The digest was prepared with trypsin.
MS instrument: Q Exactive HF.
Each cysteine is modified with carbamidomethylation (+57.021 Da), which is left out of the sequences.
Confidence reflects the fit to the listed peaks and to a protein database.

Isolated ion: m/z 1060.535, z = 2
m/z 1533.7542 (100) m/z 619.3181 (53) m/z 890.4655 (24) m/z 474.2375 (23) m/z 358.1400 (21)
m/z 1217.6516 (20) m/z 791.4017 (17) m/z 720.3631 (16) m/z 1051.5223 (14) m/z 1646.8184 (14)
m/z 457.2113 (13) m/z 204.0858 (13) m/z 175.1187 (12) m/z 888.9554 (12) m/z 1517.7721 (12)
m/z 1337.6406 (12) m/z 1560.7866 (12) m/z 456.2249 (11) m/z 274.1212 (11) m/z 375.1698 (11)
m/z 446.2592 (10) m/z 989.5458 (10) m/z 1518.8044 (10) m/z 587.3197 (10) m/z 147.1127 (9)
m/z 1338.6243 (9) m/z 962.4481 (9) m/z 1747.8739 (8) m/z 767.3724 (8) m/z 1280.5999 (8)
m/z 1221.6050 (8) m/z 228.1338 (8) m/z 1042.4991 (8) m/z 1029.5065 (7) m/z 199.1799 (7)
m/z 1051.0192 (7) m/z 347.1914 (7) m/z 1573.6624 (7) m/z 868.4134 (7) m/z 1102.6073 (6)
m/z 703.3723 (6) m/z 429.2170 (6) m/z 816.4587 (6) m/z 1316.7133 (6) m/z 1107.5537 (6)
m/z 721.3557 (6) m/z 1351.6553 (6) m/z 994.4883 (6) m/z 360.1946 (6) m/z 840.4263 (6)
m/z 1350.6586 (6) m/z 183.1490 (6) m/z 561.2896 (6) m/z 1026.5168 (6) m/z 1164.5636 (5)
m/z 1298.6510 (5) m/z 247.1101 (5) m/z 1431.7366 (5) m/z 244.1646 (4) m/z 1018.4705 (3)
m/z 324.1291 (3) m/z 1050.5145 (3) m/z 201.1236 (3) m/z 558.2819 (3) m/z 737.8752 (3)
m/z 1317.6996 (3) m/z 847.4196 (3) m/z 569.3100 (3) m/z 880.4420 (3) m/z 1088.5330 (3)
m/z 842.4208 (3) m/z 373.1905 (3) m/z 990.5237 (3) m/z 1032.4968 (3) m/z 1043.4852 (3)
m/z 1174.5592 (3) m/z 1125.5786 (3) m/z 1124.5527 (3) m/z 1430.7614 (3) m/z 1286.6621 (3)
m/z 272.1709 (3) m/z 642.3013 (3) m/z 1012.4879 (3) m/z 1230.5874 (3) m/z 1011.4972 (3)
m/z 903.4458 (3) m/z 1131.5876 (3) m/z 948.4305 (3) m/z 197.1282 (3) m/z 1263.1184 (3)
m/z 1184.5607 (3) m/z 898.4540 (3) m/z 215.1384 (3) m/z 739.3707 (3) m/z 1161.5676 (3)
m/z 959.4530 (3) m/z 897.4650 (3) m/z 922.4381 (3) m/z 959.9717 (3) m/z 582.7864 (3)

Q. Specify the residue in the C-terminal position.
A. R (arginine).

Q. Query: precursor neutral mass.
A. First m/z − 1.00728, then × 2: 2119.055 Da.

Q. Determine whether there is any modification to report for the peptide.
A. The answer is no.

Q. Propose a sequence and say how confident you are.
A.
* LCVTESNVDLVVATPPYSR (confident)

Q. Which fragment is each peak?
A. {"y(5)": 619.3181, "y(8)": 890.4655, "b(4)": 474.2375, "y(11)": 1217.6516, "y(7)": 791.4017, "y(6)": 720.3631, "precursor-H2O(2+)": 1051.5223, "y(15)": 1646.8184, "y(1)": 175.1187, "y(14)": 1517.7721, "b(4)-H2O": 456.2249, "b(2)": 274.1212, "y(9)": 989.5458, "y(16)": 1747.8739, "y(10)": 1102.6073, "y(12)": 1316.7133, "b(3)": 373.1905, "y(13)": 1430.7614, "b(11)": 1230.5874}
Probable co-eluting peptide: LSKDNPLENLNTAFDVAEK, charge 2, m/z 1059.54; its peaks: y(1) 147.1127, b(2) 201.1236, y(3) 347.1914, y(4) 446.2592, y(5) 561.2896, y(8) 880.4420, b(8) 897.4650, y(11) 1221.6050, y(14) 1560.7866